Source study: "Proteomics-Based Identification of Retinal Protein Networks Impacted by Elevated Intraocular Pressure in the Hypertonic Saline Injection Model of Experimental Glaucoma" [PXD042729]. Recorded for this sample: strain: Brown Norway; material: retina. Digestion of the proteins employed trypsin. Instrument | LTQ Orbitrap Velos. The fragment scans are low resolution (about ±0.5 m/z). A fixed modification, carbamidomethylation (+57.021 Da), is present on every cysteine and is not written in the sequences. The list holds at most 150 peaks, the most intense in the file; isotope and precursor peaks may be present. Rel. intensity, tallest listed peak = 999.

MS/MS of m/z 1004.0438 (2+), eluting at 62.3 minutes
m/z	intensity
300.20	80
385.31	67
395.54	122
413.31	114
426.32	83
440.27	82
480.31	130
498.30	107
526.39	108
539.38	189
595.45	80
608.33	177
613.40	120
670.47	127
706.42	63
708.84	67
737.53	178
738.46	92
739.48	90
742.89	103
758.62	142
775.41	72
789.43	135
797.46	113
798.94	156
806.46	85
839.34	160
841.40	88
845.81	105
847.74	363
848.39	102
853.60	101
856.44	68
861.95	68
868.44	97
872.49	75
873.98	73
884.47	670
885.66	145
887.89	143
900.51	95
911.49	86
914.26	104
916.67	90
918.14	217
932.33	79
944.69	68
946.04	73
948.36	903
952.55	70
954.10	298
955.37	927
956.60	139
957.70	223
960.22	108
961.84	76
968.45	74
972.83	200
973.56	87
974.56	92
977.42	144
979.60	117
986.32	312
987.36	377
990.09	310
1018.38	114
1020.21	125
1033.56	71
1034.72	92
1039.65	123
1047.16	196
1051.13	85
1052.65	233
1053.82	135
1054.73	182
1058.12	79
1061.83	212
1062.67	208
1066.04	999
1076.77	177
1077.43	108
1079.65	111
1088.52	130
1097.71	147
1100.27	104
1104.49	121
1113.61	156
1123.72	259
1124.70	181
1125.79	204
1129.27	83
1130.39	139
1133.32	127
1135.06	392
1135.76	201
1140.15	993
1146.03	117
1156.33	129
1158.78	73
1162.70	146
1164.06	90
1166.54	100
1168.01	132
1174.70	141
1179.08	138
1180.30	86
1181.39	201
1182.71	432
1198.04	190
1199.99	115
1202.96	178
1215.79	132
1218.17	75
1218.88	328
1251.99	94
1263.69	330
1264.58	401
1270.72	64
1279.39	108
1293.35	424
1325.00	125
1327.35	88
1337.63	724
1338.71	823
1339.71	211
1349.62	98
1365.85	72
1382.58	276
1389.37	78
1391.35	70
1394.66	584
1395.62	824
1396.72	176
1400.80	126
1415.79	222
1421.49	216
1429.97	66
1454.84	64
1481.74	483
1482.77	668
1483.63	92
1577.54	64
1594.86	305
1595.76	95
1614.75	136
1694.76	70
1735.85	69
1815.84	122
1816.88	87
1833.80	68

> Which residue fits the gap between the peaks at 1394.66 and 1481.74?
Delta = 87.08; match: serine (S) (residue mass 87.03).

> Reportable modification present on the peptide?
No, nothing to report.

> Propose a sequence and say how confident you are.
SLIVLSGPWVAFEQSAFR, 0.99

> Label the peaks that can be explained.
y4 (480.31), y5 (608.33), y7 (884.47), y8 (955.37), y11 (1337.63), y12 (1394.66), y13 (1481.74), y14 (1594.86), y15++ (847.74), b4 (413.31), b5 (526.39), b6 (613.40), b7 (670.47), b10 (1052.65), b11 (1123.72), b12 (1270.72), b6-H2O (595.45), a4 (385.31), a5 (498.30), y7 isotope (885.66), b10 isotope (1053.82), b11 isotope (1124.70), y14 isotope (1595.76)

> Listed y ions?
y4, y5, y7, y8, y11, y12, y13, y14 and y15.